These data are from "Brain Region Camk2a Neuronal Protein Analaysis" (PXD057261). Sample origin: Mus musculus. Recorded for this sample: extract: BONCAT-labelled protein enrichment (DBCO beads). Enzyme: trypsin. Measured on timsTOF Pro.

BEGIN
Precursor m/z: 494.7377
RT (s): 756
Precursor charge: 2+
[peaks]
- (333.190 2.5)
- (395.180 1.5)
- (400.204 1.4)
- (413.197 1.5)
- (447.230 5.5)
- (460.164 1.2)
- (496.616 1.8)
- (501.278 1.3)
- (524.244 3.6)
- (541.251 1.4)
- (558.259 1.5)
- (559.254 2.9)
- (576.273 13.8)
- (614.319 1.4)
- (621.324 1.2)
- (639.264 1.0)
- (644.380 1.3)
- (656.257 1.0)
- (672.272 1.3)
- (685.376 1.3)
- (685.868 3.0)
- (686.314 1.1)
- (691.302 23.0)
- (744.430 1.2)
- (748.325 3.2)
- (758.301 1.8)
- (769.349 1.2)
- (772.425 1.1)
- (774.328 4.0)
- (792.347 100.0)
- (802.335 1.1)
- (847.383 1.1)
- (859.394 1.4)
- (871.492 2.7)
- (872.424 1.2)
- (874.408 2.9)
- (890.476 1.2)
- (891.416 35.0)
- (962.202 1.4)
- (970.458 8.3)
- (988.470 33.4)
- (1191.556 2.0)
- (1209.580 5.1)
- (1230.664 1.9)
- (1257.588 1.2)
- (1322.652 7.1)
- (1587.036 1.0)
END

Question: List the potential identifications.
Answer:
#1 PVTDENGTR (prob. 99%)

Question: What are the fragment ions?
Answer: y3 333.190 | y4 447.230 | y5 576.273 | y6 691.302 | y7 792.347 | y8 891.416 | y5-H2O 558.259 | b6-NH3 639.264 | prec 988.470 | int TDEN 460.164

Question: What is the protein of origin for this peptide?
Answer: Sideroflexin-1 (Sfxn1, Q99JR1), residues 206 to 214.

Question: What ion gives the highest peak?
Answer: The signal at m/z 792.347 corresponds to y7, namely the last 7 residues (TDENGTR), charge 1+.